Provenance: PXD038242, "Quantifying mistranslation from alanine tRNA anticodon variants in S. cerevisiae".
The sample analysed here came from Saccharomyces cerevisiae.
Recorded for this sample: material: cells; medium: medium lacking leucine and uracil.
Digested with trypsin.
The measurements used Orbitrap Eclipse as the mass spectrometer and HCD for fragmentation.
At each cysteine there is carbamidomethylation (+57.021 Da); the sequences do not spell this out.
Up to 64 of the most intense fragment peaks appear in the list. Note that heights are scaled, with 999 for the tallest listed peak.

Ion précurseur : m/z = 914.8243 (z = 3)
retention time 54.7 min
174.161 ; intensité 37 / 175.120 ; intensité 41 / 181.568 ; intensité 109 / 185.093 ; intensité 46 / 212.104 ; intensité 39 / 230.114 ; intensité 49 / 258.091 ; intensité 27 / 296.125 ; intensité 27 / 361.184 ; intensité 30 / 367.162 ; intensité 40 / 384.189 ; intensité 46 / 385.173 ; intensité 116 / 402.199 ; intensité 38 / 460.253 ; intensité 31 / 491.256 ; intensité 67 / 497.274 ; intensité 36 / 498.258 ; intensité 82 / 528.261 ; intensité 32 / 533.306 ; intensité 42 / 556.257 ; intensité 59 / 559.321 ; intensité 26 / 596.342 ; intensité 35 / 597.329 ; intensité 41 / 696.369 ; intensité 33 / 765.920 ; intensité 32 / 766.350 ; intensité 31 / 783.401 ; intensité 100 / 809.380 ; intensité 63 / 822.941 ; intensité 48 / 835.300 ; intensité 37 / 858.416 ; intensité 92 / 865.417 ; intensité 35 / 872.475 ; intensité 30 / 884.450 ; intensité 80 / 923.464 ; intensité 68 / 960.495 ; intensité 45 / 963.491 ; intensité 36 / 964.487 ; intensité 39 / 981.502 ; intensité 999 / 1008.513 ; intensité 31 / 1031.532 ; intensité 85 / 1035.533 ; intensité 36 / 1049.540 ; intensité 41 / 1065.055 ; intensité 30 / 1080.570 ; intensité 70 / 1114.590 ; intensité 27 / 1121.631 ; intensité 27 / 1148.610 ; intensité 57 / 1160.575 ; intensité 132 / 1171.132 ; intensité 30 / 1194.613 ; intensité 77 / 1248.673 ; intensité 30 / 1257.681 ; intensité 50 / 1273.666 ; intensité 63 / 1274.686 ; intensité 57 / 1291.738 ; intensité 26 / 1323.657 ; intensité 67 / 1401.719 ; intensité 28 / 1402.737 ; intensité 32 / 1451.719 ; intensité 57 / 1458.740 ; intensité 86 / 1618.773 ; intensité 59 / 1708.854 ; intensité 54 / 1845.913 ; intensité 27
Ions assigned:
ion	m/z
y1	175.120
b2-H2O	212.104
b2	230.114
b4-H2O	384.189
b4-NH3	385.173
b4	402.199
y9++	491.256
b5-H2O	497.274
b5-NH3	498.258
y5	533.306
b6-H2O	596.342
b6-NH3	597.329
y6	696.369
b13-H2O++	765.920
y7	783.401
b14-H2O++	822.941
b15-H2O++	872.475
y8	884.450
y16++	923.464
y9-H2O	963.491
y9-H2O M+1	964.487
y9	981.502
y17++	1008.513
y18++	1065.055
y10	1080.570
y19++	1114.590
b10	1121.631
y20++	1171.132
y11	1194.613
y22-NH3++	1248.673
b11	1291.738
y12	1323.657
y13	1451.719
y15	1708.854
y16	1845.913
What it could be:
1. QTTALVLK(+42.01)HSK(+42.01)QENVPTSYTSGLR (confidence 0.90)
Explained intensity: 64%; Bond coverage: 18 of 23; Protein match: Broad-specificity phosphatase YOR283W (YOR283W, Q12040); Order taken from the database: Q1-T2, T3-A4, T20-L23